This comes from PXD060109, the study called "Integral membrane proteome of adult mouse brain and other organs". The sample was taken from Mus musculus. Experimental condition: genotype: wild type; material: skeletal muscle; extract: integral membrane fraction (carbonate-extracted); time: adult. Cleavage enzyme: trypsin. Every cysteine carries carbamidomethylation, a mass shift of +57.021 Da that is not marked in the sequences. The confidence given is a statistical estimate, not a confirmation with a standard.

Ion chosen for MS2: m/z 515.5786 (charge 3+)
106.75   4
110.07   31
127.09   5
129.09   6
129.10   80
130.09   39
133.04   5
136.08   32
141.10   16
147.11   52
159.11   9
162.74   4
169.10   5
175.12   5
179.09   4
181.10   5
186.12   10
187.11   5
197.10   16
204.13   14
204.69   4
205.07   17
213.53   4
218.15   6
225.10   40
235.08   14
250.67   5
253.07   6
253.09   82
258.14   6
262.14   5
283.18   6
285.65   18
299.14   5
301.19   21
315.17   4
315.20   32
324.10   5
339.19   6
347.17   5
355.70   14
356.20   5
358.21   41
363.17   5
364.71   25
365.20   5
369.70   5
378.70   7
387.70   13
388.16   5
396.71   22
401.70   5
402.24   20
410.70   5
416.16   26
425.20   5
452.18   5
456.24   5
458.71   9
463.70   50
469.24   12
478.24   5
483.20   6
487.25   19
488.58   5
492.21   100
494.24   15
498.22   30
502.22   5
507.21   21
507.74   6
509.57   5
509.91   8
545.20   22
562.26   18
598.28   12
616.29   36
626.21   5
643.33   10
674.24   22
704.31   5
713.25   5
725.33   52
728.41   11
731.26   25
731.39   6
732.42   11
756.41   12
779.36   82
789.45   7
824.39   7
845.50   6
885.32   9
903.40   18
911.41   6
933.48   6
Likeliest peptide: DRKSM[+15.9949]SVYCSPAK [near certain, 99%]
Molecular formula: C63H105N19O22S2
Calculated monoisotopic mass: 1543.7123 Da
Cleavages seen: 9 of 12
Protein match: Sarcoplasmic/endoplasmic reticulum calcium ATPase 1 (Atp2a1, Q8R429)
Species: Mus musculus
Residues whose order the peaks leave open: D1-R2, K3-M5
Assignments: 129.10 y1-H2O | 725.33 y6 | 147.11 y1 | 130.09 y1-NH3 | 616.29 b5-H2O | 315.20 y3 | 136.08 imm. Y | 416.16 internal CSPA | 402.24 y4 | 562.26 y5 | 494.24 prec-CH4SO+++ | 509.91 prec-NH3+++ | 824.39 y7 | 218.15 y2 | 911.41 y8 | 425.20 y11+++ | 509.57 prec-H2O+++ | 410.70 b7++ | 133.04 imm. C(cam) | 704.31 b6-NH3 | 363.17 y6++ | 401.70 b7-H2O++